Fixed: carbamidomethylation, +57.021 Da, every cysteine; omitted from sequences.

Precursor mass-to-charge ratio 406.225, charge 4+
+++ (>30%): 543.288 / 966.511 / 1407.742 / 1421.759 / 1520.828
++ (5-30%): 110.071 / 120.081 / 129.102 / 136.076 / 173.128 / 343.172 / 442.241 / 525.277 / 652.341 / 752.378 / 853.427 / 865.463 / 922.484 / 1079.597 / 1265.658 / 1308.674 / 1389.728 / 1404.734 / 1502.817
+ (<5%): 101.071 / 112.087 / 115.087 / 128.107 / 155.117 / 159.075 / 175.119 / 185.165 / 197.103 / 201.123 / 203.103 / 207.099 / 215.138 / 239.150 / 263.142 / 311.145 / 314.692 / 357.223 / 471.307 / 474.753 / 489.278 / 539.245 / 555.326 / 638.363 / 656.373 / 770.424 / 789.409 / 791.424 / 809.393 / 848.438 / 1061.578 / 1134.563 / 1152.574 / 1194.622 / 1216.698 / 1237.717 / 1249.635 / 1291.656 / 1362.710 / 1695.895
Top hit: TVRADITGRYSNRL
Probability: 99%
Modifications: none
Formula: C68H116N24O22
Matched intensity: 68%
Cleavages seen: 9 of 13
Order not fixed by the main ion series: G8-R9, S11-L14
Matched peaks: {"y4": 489.278, "y5": 652.341, "y7": 865.463, "y8": 966.511, "y9": 1079.597, "y10": 1194.622, "y11": 1265.658, "y12": 1421.759, "y13": 1520.828, "b2": 201.123, "b3": 357.223, "b5": 543.288, "b6": 656.373, "y7-17": 848.438, "y8-18^2+": 474.753, "y9-18": 1061.578, "y12-17": 1404.734, "y13-18": 1502.817, "b5-18": 525.277, "b5-18^2+": 263.142, "b6-18": 638.363, "a2": 173.128, "internal-TG": 159.075, "internal-IT": 215.138, "internal-RAD": 343.172, "internal-VRAD": 442.241, "immonium R-17": 112.087, "immonium Y": 136.076}

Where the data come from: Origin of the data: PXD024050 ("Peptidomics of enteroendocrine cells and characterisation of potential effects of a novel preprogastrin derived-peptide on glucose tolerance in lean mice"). Sample from Mus musculus. The peptides went into the measurement without being digested by a protease. Spectrometer: Q Exactive.